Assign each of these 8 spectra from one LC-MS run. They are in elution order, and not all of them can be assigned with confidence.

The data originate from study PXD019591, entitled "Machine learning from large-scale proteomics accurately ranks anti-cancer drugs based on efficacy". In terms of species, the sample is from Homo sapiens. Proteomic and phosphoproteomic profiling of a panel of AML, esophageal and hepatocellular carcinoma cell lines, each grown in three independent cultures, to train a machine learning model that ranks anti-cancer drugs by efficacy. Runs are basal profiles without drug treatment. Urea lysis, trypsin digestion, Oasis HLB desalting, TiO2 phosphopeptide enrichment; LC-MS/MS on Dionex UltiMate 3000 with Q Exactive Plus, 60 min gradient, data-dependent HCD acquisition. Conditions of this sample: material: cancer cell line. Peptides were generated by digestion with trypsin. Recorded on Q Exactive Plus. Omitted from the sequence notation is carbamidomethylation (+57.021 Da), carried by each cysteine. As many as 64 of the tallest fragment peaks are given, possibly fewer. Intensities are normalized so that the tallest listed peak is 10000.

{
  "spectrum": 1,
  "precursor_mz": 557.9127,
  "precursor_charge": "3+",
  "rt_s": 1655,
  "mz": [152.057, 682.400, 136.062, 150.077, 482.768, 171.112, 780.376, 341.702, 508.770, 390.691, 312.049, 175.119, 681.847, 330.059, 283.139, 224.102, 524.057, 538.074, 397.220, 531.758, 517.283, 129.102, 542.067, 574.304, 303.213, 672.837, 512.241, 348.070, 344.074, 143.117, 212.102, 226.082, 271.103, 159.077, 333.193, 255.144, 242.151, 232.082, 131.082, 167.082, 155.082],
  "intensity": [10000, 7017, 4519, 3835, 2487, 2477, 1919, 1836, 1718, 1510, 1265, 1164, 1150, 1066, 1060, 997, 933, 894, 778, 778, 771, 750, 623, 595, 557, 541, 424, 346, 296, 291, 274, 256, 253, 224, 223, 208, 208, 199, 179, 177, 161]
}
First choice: LGASNS[Phospho]PGQPNS[Phospho]VKR
Certainty: fair, 70%
Other possibilities: LGAS[Phospho]NSPGQPNS[Phospho]VKR (speculative, 20%)
The site of the modification is ambiguous.
Taxon: Homo sapiens
Ions assigned (best match):
mz,ion
143.12,a2
171.11,b2
175.12,y1
242.15,b3
283.14,int. PGQ
303.21,y2
341.70,y6-H3PO4²⁺
390.69,y6²⁺
482.77,y9-H3PO4²⁺
512.24,b6-H3PO4
531.76,y9²⁺
682.40,y6-H3PO4
780.38,y6

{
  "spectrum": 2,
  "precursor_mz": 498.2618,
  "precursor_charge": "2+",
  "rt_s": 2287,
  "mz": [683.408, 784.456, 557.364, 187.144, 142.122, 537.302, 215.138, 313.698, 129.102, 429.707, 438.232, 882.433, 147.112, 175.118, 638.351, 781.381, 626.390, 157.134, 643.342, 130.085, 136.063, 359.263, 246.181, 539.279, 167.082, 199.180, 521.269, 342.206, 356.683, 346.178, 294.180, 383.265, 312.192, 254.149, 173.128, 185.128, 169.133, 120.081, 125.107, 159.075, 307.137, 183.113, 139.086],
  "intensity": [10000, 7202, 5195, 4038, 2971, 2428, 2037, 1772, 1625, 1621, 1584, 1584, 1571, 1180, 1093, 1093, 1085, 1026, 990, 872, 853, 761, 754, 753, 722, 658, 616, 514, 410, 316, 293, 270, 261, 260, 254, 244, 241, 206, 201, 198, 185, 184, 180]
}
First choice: ITGS[Phospho]PTLVK
Certainty: firm, 99%
Monoisotopic mass: 994.5100 Da
Bonds covered: 6 of 8
Taxon: Homo sapiens
Ions assigned:
mz,ion
129.10,y1-H2O
130.09,y1-NH3
147.11,y1
159.08,int. TG
187.14,a2
215.14,b2
246.18,y2
254.15,b3-H2O
294.18,int. PTL-H2O
312.19,int. PTL
313.70,y6-H3PO4²⁺
342.21,y7-H3PO4²⁺
359.26,y3
438.23,b5-H3PO4
539.28,b6-H3PO4
557.36,y5
626.39,y6-H3PO4
683.41,y7-H3PO4
781.38,y7
784.46,y8-H3PO4
882.43,y8

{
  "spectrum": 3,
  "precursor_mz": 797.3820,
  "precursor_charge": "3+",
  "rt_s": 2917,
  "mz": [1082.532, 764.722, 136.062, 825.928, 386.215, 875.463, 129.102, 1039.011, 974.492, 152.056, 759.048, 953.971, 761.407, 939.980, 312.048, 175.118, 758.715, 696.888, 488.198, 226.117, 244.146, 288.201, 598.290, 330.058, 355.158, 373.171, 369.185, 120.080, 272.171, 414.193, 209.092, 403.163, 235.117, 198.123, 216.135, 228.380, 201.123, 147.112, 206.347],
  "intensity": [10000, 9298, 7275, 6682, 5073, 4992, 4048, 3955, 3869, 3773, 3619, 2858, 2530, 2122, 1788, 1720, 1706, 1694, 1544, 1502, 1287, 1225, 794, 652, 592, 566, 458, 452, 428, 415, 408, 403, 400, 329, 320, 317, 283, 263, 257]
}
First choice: KSES[Phospho]EVEEAAAIIAQRPDNPR
Certainty: firm, 99%
Monoisotopic mass: 2389.1275 Da
Bonds covered: 10 of 20
Taxon: Homo sapiens
Ions assigned:
mz,ion
175.12,y1
198.12,b2-H2O
216.14,b2
272.17,y2
369.19,y3-NH3
386.22,y3
414.19,b4-H3PO4
598.29,y5
696.89,y13²⁺
761.41,y14²⁺
764.72,parent-H3PO4³⁺
825.93,y15²⁺
875.46,y16²⁺
939.98,y17²⁺
953.97,b18-H3PO4²⁺
974.49,y18-H3PO4²⁺
1039.01,y19-H3PO4²⁺
1082.53,y20-H3PO4²⁺

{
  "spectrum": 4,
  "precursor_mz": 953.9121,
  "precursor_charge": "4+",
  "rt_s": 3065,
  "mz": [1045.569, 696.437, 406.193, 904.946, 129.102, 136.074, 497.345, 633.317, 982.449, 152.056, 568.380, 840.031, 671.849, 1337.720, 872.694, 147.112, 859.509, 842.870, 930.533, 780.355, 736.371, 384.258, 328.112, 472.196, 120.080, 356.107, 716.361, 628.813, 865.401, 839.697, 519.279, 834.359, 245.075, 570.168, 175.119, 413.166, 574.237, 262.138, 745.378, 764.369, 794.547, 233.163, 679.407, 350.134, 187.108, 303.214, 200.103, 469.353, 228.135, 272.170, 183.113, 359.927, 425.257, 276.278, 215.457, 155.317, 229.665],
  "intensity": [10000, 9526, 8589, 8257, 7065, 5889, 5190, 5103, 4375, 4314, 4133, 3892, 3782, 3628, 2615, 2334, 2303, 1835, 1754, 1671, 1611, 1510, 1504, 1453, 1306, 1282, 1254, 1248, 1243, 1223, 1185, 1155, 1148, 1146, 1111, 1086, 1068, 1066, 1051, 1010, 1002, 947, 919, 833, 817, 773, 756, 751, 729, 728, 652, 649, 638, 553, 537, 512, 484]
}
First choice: KAALLAQYADVT[Phospho]DEEDEADEKDDSGATTM[Oxidation]NIGSDK
Certainty: good, 95%
Monoisotopic mass: 3811.6143 Da
Bonds covered: 17 of 34
Taxon: Homo sapiens
Ions assigned:
mz,ion
129.10,y1-H2O
136.07,Imm-Y
147.11,y1
183.11,b2-NH3
200.10,int. AQ
228.14,int. NI
245.08,int. DE
262.14,y2
350.13,int. YAD
384.26,b4
406.19,y4
497.35,b5
519.28,y5
568.38,b6
633.32,y6
671.85,b13-H3PO4²⁺
679.41,b7-NH3
696.44,b7
716.36,y7-CH4SO
736.37,b14-H3PO4²⁺
780.36,y7
834.36,b22³⁺
842.87,y16²⁺
859.51,b8
872.69,b23³⁺
930.53,b9
982.45,y9
1045.57,b10

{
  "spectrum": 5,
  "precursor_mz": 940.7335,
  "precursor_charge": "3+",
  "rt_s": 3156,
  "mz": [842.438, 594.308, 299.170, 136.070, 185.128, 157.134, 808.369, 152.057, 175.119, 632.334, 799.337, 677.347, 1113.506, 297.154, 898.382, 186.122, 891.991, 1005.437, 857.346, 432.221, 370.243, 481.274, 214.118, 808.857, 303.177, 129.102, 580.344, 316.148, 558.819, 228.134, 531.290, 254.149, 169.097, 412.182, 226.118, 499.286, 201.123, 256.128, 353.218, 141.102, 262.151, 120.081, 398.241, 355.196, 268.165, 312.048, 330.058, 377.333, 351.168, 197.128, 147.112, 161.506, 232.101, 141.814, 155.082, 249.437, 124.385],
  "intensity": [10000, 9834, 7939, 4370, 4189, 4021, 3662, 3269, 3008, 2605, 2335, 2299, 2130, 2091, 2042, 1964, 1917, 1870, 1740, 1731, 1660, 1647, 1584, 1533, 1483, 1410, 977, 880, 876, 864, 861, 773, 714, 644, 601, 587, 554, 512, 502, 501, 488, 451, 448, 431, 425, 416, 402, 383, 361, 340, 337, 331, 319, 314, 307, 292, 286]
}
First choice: ALNVTVDVQS[Phospho]PACTSYQMT[Phospho]PQGHR
Certainty: good, 85%
Monoisotopic mass: 2819.1809 Da
Bonds covered: 7 of 23
Taxon: Homo sapiens
Ions assigned:
mz,ion
141.10,int. PA-CO
157.13,a2
169.10,int. PA
175.12,y1
185.13,b2
186.12,int. NV-CO
201.12,int. VT
214.12,int. NV
226.12,int. PQ
228.13,int. LN
299.17,b3
316.15,int. TVD
370.24,a4
398.24,b4
481.27,b5-H2O
499.29,b5
580.34,b6-H2O
594.31,y5
677.35,y6-H3PO4
857.35,y14²⁺

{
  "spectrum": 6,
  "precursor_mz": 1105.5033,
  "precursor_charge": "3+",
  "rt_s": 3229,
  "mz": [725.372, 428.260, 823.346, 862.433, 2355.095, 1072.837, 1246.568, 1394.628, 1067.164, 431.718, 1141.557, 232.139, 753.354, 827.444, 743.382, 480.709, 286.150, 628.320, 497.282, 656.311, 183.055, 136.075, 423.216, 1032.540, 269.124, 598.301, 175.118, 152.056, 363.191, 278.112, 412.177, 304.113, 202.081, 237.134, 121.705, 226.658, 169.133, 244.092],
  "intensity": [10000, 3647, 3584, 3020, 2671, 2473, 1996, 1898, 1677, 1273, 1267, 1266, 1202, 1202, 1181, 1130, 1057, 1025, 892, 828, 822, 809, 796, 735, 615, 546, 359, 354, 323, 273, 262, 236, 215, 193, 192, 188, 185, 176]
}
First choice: ERPISMINEASNYNVTSDYAVHPMS[Phospho]PVGR
Certainty: good, 90%
Monoisotopic mass: 3313.4897 Da
Bonds covered: 9 of 28
Taxon: Homo sapiens
Ions assigned:
mz,ion
136.08,Imm-Y
175.12,y1
202.08,int. SN
232.14,y2
237.13,int. VH
244.09,int. NE
269.12,b2-NH3
278.11,int. NY
286.15,b2
304.11,int. TSD
363.19,y7-H3PO4²⁺
412.18,y7²⁺
428.26,y4
431.72,y8-H3PO4²⁺
480.71,y8²⁺
497.28,y5-H3PO4
598.30,y11-H3PO4²⁺
628.32,y6-H3PO4
725.37,y7-H3PO4
753.35,b13²⁺
823.35,y7
827.44,b7
862.43,y8-H3PO4
1032.54,y10-H3PO4
1072.84,parent-H3PO4³⁺
1141.56,b10
1246.57,b22²⁺
2355.10,b21

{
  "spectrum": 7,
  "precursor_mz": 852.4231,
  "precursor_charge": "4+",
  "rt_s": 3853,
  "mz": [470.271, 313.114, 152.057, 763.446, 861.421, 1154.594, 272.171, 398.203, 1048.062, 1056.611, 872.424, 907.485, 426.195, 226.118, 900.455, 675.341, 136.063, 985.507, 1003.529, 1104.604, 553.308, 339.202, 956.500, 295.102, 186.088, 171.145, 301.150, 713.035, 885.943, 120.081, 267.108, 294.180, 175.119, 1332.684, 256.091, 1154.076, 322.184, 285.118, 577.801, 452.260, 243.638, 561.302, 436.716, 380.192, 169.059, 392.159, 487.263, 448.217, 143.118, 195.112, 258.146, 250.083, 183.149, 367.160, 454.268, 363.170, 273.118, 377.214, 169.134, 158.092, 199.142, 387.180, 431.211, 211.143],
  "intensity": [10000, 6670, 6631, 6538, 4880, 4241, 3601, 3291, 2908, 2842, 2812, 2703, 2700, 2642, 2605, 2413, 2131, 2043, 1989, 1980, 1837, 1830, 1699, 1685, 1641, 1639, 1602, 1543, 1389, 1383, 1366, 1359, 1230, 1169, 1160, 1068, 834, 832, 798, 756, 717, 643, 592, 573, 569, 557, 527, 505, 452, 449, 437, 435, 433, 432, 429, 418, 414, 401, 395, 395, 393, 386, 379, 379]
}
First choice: QGSGLFSNVLISGHGPGAHPQLPLT[Phospho]PLT[Phospho]PTPR
Certainty: good, 90%
Monoisotopic mass: 3405.6636 Da
Bonds covered: 7 of 31
Taxon: Homo sapiens
Ions assigned:
mz,ion
120.08,Imm-F
158.09,a2
169.06,b2-NH3
175.12,y1
183.15,int. LP-CO
186.09,b2
211.14,int. LP
226.12,int. PQ
256.09,b3-NH3
258.15,int. SGL
272.17,y2
273.12,b3
301.15,int. SNV
313.11,b4-NH3
339.20,int. PQL
392.16,int. PLT[Phospho]
426.20,b5-NH3
431.21,y7²⁺
448.22,int. FSNV
452.26,y4-H2O
470.27,y4
553.31,y5-H3PO4
577.80,y10-H3PO4²⁺
763.45,y7-H3PO4
861.42,y7
872.42,b9-H2O
900.46,b19-NH3²⁺
956.50,y18-H3PO4²⁺
985.51,b10-H2O
1003.53,b10
1154.59,y10-H3PO4

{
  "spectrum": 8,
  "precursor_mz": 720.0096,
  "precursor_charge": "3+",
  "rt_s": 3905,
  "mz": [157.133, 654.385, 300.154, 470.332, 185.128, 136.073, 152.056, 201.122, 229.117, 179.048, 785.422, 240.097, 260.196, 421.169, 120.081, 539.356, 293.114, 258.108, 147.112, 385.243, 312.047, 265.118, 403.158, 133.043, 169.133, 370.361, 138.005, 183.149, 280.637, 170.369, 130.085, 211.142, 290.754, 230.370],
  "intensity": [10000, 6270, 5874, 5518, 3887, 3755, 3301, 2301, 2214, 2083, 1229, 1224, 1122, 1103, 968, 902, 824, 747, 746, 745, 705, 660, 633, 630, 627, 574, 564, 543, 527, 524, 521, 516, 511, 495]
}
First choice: AIDIYEQVGTNAMDS[Phospho]PLLK
Certainty: good, 90%
Monoisotopic mass: 2157.0065 Da
Bonds covered: 5 of 18
Taxon: Homo sapiens
Ions assigned:
mz,ion
130.09,y1-NH3
136.07,Imm-Y
147.11,y1
157.13,a2
183.15,int. PL-CO
185.13,b2
201.12,int. ID-CO
211.14,int. PL
229.12,int. ID
240.10,int. EQ-H2O
258.11,int. EQ
260.20,y2
265.12,int. YE-CO
293.11,int. YE
300.15,b3
403.16,int. YEQ-H2O
421.17,int. YEQ
470.33,y4
539.36,y5-H3PO4
654.39,y6-H3PO4
785.42,y7-H3PO4